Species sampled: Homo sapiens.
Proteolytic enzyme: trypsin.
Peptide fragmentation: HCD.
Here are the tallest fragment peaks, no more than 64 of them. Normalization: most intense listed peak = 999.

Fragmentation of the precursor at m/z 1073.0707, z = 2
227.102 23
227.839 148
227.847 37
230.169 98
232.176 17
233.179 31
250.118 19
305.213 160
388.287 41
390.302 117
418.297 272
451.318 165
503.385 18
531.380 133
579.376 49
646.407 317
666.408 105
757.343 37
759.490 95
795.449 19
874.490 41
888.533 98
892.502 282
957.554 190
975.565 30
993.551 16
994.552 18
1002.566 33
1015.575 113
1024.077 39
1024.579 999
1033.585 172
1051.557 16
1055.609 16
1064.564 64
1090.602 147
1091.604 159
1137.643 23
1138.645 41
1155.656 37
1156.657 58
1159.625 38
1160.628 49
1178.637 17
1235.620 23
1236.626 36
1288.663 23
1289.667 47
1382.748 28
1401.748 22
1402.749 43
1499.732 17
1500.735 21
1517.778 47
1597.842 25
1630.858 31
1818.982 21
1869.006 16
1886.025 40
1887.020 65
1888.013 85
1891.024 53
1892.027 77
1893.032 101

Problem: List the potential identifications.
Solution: [+304.2071]-LIDLES[+79.9663]PTPESQK[+304.2071] (confidence 99%)

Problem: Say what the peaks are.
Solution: 646.41 = b3, 892.50 = y5, 418.30 = b1, 957.55 = b6-H3PO4, 451.32 = y1, 305.21 = whole tag, 1091.60 = y7 iso1, 1090.60 = y7, 531.38 = b2, 390.30 = a1, 666.41 = y3, 888.53 = b5, 759.49 = b4, 579.38 = y2, 1160.63 = y8-H3PO4 iso1, 874.49 = y5-H2O, 1024.08 = precursor-H3PO4++, 1159.63 = y8-H3PO4, 1155.66 = b8-H3PO4, 1288.66 = y9-H3PO4, 1235.62 = b8-H2O, 227.10 = internal PE, 1401.75 = y10-H3PO4, 1500.74 = y10 iso1, 795.45 = y4, 503.39 = a2, 994.55 = y6 iso1, 1499.73 = y10, 993.55 = y6